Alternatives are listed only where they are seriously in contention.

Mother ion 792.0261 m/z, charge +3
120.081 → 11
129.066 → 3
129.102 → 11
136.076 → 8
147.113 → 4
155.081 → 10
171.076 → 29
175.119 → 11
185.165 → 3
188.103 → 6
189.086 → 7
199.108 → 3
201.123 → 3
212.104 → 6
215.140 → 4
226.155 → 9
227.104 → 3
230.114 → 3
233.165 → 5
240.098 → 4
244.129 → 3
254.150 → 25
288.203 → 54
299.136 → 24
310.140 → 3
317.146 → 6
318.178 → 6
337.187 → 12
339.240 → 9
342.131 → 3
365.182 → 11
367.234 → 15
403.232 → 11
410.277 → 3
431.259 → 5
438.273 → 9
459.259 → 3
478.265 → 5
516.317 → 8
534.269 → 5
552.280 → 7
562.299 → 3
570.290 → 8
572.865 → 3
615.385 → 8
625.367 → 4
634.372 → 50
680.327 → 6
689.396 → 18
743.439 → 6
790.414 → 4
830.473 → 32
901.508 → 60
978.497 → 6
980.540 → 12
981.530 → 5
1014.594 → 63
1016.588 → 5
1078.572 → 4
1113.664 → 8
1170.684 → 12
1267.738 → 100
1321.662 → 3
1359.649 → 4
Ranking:
1. ESDVQEPTEPEDDLDIMLGNK	65%
Assignments: y1 +K 147.113; y3 +GN 318.178; y4 +L 431.259; y5 +M 562.299; y7 +DI 790.414; y12 1359.649; y12²⁺ 680.327; y1-H2O 129.102; y2-NH3 244.129; a2 189.086

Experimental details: Source species: Homo sapiens. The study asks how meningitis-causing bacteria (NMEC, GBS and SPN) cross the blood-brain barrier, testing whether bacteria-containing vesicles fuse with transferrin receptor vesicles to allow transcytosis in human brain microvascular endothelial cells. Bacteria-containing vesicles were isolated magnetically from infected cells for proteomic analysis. Experimental condition: strain: HBMEC (human brain microvascular endothelial cells). Cleaved with trypsin. Fragmentation by HCD; spectra measured on Q Exactive HF.